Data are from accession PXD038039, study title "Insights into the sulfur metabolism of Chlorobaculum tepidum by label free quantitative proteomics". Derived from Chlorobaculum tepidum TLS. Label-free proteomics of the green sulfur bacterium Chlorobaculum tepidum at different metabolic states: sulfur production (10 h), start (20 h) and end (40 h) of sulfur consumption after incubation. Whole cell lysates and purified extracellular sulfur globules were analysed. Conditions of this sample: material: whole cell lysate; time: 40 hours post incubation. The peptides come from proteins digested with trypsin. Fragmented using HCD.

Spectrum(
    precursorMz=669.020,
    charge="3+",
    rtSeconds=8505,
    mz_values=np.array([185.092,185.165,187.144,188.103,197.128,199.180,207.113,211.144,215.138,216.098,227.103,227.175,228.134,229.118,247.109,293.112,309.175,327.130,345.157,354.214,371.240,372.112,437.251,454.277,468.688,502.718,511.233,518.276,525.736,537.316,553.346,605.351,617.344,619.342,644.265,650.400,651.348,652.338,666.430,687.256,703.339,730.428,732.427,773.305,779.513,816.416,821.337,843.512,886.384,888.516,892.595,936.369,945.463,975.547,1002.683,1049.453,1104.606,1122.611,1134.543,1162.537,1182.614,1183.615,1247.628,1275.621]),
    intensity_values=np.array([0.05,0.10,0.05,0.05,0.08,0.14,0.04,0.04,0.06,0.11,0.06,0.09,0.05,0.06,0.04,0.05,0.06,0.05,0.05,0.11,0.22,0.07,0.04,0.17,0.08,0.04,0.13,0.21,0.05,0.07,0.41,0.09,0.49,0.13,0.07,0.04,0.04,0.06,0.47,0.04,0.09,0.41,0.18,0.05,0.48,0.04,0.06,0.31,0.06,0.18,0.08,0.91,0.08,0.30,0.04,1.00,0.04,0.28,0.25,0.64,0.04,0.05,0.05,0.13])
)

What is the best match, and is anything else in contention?
YEERQDDLIILVM[Oxidation]PVR
How sure: confident, 99%

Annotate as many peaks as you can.
y3 (371.240), y4 (518.276), y5 (617.344), y5^2 (309.175), y6 (730.428), y7 (843.512), b2 (293.112), b6 (821.337), b7 (936.369), b7^2 (468.688), b8 (1049.453), b9 (1162.537), b10 (1275.621), y3-NH3 (354.214), y4-CH4SO (454.277), y5-CH4SO (553.346), y6-CH4SO (666.430), y7-CH4SO (779.513), y8-CH4SO (892.595), a9 (1134.543), a10 (1247.628), int PV (197.128), int LI-CO (199.180), int LI (227.175), int DL (229.118), int VM[Oxidation] (247.109)
Another precursor seems to contribute: NTFSGVITELTR/2 at m/z 669.35, with b2 (216.098), y5 (619.342), y6 (732.427), y8 (888.516), y9 (975.547), y10 (1122.611)